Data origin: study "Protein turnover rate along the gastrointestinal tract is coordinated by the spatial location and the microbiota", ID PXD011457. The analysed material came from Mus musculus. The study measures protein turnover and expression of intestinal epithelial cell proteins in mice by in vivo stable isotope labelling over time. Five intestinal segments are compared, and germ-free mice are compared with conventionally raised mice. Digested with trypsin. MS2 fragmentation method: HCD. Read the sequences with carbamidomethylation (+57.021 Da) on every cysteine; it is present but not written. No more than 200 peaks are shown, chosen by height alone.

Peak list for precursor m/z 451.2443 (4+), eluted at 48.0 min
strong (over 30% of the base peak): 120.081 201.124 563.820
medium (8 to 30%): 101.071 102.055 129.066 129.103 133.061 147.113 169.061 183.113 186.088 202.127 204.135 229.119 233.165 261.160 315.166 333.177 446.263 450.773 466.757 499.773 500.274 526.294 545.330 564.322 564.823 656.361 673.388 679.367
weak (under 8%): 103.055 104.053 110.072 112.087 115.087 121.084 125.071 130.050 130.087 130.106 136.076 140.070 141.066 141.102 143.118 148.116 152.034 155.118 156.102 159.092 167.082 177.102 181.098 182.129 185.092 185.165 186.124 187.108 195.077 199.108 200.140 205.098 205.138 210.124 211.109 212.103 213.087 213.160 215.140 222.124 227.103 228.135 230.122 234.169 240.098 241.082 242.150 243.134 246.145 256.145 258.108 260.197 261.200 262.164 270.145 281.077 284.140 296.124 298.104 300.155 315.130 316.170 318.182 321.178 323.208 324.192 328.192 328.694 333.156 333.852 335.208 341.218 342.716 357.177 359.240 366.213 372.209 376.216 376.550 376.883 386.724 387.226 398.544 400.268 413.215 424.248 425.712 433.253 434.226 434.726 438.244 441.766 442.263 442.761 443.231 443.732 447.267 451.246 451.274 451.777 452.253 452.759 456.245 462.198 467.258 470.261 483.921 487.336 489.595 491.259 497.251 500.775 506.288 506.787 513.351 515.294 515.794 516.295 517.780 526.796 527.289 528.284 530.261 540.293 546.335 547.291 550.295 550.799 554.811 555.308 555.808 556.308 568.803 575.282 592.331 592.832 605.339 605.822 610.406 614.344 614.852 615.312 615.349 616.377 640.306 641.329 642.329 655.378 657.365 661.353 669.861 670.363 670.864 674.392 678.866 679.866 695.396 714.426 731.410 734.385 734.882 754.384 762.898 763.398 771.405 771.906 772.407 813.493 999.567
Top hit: LFGQETPEQREARIK
Match confidence: 0.99
Modifications: none; Elemental formula: C78H128N24O25; Bonds covered: 10 of 14; Order taken from the database: L1-F2, E8-R10, A12-R13
Labelled peaks: 101.071 = immonium Q; 102.055 = immonium E; 112.087 = immonium R-NH3; 120.081 = immonium F; 121.084 = immonium F iso1; 129.103 = y1-H2O; 130.087 = y1-NH3; 130.106 = y1-H2O iso1; 147.113 = y1; 148.116 = y1 iso1; 200.140 = y3-NH3^2; 233.165 = a2; 234.169 = a2 iso1; 260.197 = y2; 261.160 = b2; 261.200 = y2 iso1; 262.164 = b2 iso1; 315.130 = internal GQE; 318.182 = b3; 333.156 = internal FGQ; 376.216 = y9^3; 376.550 = y9^3 iso1; 376.883 = y9^3 iso2; 441.766 = y7-H2O^2; 442.263 = y7-NH3^2; 442.761 = y7-NH3^2 iso1; 451.246 = parent^4; 462.198 = internal FGQE; 487.336 = y4; 506.288 = y8-H2O^2; 506.787 = y8-H2O^2 iso1; 515.294 = y8^2; 515.794 = y8^2 iso1; 516.295 = y8^2 iso2; 547.291 = a5; 554.811 = y9-H2O^2; 555.308 = y9-NH3^2; 555.808 = y9-NH3^2 iso1; 556.308 = y9-NH3^2 iso2; 563.820 = y9^2; 564.322 = y9^2 iso1; 564.823 = y9^2 iso2; 575.282 = b5; 605.339 = y10-H2O^2; 614.344 = y10^2; 614.852 = y10^2 iso1; 615.349 = y10^2 iso2; 616.377 = y5; 640.306 = internal PEQRE; 669.861 = y11-H2O^2; 670.363 = y11-H2O^2 iso1; 670.864 = y11-H2O^2 iso2; 678.866 = y11^2; 679.367 = y11^2 iso1; 679.866 = y11^2 iso2; 734.385 = y12-NH3^2; 734.882 = y12-NH3^2 iso1; 762.898 = y13-NH3^2; 763.398 = y13-NH3^2 iso1; 771.405 = y13^2; 771.906 = y13^2 iso1; 772.407 = y13^2 iso2